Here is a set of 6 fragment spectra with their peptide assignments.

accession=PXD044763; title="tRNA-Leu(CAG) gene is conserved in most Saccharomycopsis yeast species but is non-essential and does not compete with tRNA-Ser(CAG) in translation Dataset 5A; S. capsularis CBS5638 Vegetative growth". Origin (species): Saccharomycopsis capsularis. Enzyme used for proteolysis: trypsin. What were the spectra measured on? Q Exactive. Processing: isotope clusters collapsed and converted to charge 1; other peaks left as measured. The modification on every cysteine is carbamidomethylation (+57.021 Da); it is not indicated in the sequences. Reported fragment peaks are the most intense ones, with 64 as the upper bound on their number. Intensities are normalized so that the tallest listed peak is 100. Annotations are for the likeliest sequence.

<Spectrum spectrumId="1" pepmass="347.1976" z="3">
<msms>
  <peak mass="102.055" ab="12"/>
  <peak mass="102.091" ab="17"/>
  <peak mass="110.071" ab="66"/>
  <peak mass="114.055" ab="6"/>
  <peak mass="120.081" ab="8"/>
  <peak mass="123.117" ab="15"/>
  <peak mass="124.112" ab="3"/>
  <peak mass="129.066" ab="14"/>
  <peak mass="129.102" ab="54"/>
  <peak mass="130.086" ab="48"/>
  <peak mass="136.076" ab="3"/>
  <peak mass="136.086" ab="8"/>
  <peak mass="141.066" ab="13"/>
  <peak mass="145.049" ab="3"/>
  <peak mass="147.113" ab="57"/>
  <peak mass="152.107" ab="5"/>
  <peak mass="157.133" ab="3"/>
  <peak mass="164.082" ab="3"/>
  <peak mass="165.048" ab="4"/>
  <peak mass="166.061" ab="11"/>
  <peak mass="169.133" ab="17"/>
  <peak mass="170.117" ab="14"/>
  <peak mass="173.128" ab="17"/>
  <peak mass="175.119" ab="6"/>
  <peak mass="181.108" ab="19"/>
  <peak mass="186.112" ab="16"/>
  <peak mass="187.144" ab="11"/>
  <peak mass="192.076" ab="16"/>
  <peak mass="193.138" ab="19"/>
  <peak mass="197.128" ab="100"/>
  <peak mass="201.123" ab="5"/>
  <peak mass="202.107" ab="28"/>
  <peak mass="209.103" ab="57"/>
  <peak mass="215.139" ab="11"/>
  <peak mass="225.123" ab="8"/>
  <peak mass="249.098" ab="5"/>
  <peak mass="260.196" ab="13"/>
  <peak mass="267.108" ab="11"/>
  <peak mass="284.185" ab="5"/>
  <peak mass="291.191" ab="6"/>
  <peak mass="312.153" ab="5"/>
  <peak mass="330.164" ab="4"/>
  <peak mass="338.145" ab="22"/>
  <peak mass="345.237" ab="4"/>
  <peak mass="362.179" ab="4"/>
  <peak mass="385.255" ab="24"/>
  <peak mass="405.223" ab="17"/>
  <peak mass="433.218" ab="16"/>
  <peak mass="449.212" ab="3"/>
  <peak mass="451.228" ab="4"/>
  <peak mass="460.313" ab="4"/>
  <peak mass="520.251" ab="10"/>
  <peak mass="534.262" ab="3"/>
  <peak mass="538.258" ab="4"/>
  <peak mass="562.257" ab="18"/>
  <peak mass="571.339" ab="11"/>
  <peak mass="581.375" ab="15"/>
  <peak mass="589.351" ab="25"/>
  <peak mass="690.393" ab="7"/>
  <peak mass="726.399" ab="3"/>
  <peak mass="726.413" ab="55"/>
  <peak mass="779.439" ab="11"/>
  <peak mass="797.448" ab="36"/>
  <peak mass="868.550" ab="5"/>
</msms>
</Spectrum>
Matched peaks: 147.113 [y1+], 260.196 [y2+], 460.313 [y4+], 589.351 [y5+], 726.413 [y6+], 797.448 [y7+], 451.228 [b4+], 129.102 [y1-H2O+], 130.086 [y1-NH3+], 571.339 [y5-H2O+], 779.439 [y7-H2O+], 225.123 [b2-H2O+], 433.218 [b4-H2O+], 562.257 [b5-H2O+], 102.055 [a1+], 215.139 [a2+], 312.153 [internal ELS-H2O], 330.164 [internal ELS], 338.145 [internal AHE], 110.071 [imm(H)]
Shortlist:
1) ELAHELSLK (99%)
Share of listed intensity explained: 46%; From protein: Smr domain-containing protein (DASC09_041600, A0AAV5QPH3)

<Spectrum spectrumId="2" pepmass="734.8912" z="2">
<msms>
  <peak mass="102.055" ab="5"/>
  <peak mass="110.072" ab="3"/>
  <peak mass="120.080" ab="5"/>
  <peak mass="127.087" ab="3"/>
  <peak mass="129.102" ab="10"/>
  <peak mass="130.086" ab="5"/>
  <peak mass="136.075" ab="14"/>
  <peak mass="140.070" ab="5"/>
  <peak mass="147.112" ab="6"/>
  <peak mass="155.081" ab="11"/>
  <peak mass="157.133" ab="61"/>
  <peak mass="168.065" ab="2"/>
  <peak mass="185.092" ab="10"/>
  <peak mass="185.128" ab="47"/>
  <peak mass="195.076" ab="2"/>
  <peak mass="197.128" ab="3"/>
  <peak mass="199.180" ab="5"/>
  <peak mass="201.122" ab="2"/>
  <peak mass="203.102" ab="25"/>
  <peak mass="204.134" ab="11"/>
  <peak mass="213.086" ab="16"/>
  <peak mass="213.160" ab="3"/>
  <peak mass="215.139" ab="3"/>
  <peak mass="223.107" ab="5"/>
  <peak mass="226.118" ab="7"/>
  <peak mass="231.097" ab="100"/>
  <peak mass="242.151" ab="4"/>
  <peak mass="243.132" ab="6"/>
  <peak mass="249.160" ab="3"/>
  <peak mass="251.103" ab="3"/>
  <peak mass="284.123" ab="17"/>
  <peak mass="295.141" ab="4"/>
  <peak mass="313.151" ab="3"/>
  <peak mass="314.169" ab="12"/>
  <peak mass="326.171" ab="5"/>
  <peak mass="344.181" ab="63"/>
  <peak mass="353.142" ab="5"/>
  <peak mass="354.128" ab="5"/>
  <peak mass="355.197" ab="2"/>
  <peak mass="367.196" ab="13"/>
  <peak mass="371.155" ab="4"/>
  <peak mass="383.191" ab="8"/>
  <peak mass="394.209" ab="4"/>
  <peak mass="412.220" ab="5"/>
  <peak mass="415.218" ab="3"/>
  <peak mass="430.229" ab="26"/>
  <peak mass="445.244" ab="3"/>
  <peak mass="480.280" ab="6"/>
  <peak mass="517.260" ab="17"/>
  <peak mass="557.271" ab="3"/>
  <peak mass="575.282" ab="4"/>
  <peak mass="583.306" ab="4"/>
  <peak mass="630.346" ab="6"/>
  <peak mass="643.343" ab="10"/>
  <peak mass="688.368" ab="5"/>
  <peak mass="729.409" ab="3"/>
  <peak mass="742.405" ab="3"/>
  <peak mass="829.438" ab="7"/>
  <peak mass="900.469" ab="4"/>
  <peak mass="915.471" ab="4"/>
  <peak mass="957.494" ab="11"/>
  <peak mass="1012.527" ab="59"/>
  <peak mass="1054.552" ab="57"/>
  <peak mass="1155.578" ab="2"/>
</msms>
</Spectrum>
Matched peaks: 147.112 [y1+], 204.134 [y2+], 367.196 [y3+], 480.280 [y4+], 643.343 [y5+], 742.405 [y6+], 829.438 [y7+], 900.469 [y8+], 957.494 [y9+], 1054.552 [y10+], 185.128 [b2+], 314.169 [b3+], 415.218 [b4+], 129.102 [y1-H2O+], 130.086 [y1-NH3+], 157.133 [a2+], 226.118 [internal PGA], 313.151 [internal PGAS], 326.171 [internal LET-H2O], 344.181 [internal LET], 412.220 [internal PGASV], 575.282 [internal PGASVY], 102.055 [imm(E)], 136.075 [imm(Y)]
Shortlist:
1) ALETPGASVYLYGK (99%)
Share of listed intensity explained: 48%; From protein: Phosphoribosylaminoimidazole carboxylase (DASC09_013710, A0AAV5QH96)

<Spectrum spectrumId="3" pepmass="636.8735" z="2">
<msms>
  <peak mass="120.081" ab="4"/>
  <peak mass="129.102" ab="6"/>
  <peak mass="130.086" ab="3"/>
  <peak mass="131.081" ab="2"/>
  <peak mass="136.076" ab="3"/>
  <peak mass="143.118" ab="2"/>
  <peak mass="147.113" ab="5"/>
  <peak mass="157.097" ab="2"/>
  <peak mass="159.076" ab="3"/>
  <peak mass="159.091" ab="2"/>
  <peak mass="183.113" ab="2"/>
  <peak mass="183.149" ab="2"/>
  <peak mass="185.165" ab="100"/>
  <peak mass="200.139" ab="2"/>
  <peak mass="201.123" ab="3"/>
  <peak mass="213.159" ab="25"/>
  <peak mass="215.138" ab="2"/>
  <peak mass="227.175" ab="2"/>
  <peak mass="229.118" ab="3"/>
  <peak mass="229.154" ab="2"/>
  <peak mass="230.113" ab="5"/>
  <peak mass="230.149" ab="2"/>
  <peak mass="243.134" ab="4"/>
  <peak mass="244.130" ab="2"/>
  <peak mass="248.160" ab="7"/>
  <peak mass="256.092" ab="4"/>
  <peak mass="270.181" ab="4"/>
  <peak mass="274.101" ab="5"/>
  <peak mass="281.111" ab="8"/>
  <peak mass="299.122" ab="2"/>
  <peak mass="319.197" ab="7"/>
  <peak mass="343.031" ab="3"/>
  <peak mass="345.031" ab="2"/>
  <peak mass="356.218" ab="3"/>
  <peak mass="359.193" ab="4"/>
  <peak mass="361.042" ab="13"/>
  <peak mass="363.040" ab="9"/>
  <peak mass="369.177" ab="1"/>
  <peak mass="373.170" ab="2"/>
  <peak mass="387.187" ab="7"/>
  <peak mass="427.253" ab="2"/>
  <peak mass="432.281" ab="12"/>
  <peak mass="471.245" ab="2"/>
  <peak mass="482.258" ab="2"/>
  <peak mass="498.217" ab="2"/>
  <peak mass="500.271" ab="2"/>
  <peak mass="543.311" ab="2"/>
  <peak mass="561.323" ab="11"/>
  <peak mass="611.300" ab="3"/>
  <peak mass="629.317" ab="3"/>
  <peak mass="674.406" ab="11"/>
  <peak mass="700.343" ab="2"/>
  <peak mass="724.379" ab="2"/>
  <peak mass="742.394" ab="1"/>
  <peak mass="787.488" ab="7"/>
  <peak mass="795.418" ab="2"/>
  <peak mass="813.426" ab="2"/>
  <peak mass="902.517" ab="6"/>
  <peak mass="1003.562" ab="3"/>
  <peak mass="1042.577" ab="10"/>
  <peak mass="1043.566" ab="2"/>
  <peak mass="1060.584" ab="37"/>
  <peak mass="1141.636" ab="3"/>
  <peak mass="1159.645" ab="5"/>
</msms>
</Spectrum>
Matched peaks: 147.113 [y1+], 248.160 [y2+], 319.197 [y3+], 432.281 [y4+], 561.323 [y5+], 674.406 [y6+], 787.488 [y7+], 902.517 [y8+], 1003.562 [y9+], 1060.584 [y10+], 1159.645 [y11+], 213.159 [b2+], 270.181 [b3+], 129.102 [y1-H2O+], 130.086 [y1-NH3+], 230.149 [y2-H2O+], 543.311 [y5-H2O+], 1042.577 [y10-H2O+], 1043.566 [y10-NH3+], 1141.636 [y11-H2O+], 185.165 [a2+], 131.081 [internal GT-CO], 157.097 [internal VG], 159.076 [internal GT], 201.123 [internal DL-CO], 215.138 [internal IE-CO], 227.175 [internal LI], 229.118 [internal DL], 243.134 [internal IE], 256.092 [internal GTD-H2O], 274.101 [internal GTD], 356.218 [internal LIE], 373.170 [internal VGTD], 387.187 [internal GTDL], 427.253 [internal IELA], 471.245 [internal DLIE]
Shortlist:
1) IVGTDLIELATK (99%)
Share of listed intensity explained: 78%; From protein: Pyrimidine-specific carbamoyl phosphate synthase-aspartate carbamoyl transferase (DASC09_030610, A0AAV5QM84)

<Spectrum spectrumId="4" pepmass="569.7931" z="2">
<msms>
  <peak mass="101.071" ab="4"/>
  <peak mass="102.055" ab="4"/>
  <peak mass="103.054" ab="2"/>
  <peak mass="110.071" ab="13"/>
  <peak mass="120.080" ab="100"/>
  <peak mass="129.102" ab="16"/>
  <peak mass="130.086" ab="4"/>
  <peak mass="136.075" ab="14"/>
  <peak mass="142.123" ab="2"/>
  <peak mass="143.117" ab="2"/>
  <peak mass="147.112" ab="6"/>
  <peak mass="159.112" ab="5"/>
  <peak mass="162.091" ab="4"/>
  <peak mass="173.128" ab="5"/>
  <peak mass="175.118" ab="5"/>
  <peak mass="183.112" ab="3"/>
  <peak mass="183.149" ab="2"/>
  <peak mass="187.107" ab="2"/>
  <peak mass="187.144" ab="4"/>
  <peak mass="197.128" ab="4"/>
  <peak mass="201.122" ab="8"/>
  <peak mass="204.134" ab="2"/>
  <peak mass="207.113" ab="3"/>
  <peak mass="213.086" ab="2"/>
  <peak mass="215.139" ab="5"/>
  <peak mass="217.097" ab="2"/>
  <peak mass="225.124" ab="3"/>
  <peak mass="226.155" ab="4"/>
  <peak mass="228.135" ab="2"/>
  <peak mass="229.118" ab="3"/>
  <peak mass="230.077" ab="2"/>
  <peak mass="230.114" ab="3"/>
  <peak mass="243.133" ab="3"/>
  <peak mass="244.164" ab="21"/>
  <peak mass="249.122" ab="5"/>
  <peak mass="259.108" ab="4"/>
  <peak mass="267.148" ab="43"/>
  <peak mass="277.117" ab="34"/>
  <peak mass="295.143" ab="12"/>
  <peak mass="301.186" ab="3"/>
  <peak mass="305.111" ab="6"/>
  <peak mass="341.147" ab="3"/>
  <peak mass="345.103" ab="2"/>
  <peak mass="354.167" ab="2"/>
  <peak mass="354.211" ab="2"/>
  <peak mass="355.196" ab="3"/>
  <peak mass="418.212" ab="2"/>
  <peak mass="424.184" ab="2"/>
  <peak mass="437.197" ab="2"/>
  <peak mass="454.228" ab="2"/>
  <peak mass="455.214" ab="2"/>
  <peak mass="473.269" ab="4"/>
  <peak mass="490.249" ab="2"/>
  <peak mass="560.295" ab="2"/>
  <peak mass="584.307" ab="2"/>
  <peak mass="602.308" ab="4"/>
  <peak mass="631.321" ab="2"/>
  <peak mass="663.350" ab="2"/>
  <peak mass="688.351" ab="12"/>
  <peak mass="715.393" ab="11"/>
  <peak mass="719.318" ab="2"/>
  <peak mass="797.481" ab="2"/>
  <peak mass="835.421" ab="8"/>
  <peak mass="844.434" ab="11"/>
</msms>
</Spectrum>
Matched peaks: 147.112 [y1+], 244.164 [y2+], 473.269 [y4+], 602.308 [y5+], 715.393 [y6+], 844.434 [y7+], 295.143 [b2+], 424.184 [b3+], 129.102 [y1-H2O+], 130.086 [y1-NH3+], 226.155 [y2-H2O+], 354.211 [y3-H2O+], 355.196 [y3-NH3+], 228.135 [y4-H2O++], 584.307 [y5-H2O+], 267.148 [a2+], 215.139 [internal EL-CO], 225.124 [internal EL-H2O], 230.114 [internal TQ], 243.133 [internal EL], 249.122 [internal FE-CO], 259.108 [internal FE-H2O], 277.117 [internal FE], 101.071 [imm(Q)], 102.055 [imm(E)], 120.080 [imm(F)]
Shortlist:
1) FFELETQPK (99%)
Share of listed intensity explained: 68%; From protein: Glutathione reductase (DASC09_037590, A0AAV5QPT3)

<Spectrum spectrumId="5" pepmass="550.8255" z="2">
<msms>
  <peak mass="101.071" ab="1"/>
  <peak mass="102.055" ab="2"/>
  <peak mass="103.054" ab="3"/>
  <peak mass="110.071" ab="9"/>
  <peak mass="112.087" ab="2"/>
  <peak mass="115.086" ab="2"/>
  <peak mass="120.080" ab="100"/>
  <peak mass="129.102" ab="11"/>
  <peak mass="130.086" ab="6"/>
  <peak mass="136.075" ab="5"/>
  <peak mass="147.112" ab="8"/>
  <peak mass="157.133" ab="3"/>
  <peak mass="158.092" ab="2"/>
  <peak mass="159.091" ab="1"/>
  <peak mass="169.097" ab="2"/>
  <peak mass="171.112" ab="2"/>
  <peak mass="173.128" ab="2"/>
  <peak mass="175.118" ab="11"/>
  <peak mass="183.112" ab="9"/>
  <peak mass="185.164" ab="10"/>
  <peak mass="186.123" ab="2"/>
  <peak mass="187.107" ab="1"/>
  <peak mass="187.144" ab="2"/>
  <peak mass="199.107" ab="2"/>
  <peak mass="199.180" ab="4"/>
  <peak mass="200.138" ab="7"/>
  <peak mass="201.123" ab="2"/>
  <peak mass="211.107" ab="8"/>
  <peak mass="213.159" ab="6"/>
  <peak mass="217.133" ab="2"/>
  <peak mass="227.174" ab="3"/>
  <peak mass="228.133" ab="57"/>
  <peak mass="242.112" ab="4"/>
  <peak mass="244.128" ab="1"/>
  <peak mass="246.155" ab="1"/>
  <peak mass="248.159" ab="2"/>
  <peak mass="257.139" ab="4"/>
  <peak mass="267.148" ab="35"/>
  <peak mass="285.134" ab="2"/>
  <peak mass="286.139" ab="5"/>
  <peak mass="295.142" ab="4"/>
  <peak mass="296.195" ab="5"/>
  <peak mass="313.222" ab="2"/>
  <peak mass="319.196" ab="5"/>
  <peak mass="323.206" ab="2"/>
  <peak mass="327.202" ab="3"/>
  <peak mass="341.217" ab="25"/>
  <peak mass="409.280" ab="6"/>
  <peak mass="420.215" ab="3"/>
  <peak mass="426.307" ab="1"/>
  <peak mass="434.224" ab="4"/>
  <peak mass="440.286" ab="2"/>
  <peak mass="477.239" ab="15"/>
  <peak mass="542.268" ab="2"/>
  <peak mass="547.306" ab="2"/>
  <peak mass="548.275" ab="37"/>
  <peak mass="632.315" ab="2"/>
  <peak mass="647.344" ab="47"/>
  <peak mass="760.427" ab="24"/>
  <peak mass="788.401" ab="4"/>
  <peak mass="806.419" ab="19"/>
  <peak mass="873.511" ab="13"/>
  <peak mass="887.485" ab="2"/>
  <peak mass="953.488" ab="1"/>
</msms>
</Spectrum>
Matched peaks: 175.118 [y1+], 477.239 [y4+], 548.275 [y5+], 647.344 [y6+], 760.427 [y7+], 873.511 [y8+], 171.112 [b2+], 228.133 [b3+], 341.217 [b4+], 158.092 [y1-NH3+], 323.206 [b4-H2O+], 200.138 [a3+], 313.222 [a4+], 185.164 [internal LV-CO], 199.180 [internal IL-CO], 213.159 [internal LV], 227.174 [internal IL], 112.087 [imm(R-NH3)]
Shortlist:
1) LGGILVATSNR (99%)
Share of listed intensity explained: 47%; From protein: Uncharacterized protein (DASC09_049090, A0AAV5QS76)

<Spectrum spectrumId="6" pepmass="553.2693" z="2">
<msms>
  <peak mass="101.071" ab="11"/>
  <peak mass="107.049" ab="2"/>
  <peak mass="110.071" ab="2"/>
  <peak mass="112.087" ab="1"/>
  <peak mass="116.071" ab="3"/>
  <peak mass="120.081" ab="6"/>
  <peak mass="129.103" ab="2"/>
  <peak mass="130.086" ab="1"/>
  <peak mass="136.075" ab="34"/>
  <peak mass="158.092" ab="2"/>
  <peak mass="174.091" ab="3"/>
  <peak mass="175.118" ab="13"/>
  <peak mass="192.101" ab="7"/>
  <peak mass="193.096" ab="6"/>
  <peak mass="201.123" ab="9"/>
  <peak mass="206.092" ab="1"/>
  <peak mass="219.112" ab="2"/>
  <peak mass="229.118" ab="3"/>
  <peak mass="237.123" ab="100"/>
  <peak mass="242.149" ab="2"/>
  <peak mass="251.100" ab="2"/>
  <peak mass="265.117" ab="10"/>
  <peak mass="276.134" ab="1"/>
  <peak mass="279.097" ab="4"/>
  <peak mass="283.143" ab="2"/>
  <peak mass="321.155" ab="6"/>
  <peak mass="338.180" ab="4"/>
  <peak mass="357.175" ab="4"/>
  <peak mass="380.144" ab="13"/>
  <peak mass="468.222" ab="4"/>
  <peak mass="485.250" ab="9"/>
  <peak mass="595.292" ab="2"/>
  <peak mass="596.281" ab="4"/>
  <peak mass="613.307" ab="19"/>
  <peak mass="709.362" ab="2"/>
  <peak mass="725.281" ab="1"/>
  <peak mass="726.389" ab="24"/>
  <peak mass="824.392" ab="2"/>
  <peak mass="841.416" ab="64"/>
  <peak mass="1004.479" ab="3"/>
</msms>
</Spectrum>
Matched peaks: 175.118 [y1+], 338.180 [y2+], 485.250 [y3+], 613.307 [y4+], 726.389 [y5+], 841.416 [y6+], 1004.479 [y7+], 265.117 [b2+], 380.144 [b3+], 158.092 [y1-NH3+], 321.155 [y2-NH3+], 468.222 [y3-NH3+], 595.292 [y4-H2O+], 596.281 [y4-NH3+], 709.362 [y5-NH3+], 824.392 [y6-NH3+], 237.123 [a2+], 201.123 [internal DI-CO], 229.118 [internal DI], 242.149 [internal IQ], 251.100 [internal YD-CO], 276.134 [internal QF], 279.097 [internal YD], 357.175 [internal DIQ], 101.071 [imm(Q)], 112.087 [imm(R-NH3)], 120.081 [imm(F)], 136.075 [imm(Y)]
Shortlist:
1) TYDIQFYR (99%)
Share of listed intensity explained: 92%; From protein: FACT complex subunit (DASC09_006630, A0AAV5QF15)